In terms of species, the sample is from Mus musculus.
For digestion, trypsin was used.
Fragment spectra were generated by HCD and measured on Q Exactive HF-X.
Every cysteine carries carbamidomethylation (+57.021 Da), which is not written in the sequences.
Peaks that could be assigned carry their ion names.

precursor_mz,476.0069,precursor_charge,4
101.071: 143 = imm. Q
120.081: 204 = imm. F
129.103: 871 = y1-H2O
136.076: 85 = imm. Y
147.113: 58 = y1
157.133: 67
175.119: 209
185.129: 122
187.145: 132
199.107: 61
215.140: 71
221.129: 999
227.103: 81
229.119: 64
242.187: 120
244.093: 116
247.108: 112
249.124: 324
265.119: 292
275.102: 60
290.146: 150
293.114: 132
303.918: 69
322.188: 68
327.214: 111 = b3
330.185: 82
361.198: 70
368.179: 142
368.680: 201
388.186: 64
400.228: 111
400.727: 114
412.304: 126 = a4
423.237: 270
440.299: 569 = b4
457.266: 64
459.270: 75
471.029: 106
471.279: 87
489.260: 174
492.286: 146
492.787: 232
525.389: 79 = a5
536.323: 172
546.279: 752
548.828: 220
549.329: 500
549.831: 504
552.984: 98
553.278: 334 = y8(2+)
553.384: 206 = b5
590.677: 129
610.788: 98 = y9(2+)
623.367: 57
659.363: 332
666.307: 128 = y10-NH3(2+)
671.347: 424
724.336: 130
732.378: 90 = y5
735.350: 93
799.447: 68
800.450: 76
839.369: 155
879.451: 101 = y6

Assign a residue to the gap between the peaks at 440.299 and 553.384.
Taking the difference yields 113.085, in agreement with leucine or isoleucine (L/I), residue mass 113.084.

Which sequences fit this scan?
RVALLQDPEFYEHRK (prob. 99%)

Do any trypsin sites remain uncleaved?
Cleavage was missed after R1 and R14, for a total of 2.

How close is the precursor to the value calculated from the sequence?
Calculation gives m/z 476.0062, hence an error of +1.6 ppm.

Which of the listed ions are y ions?
y1, y5, y6, y8 and y9.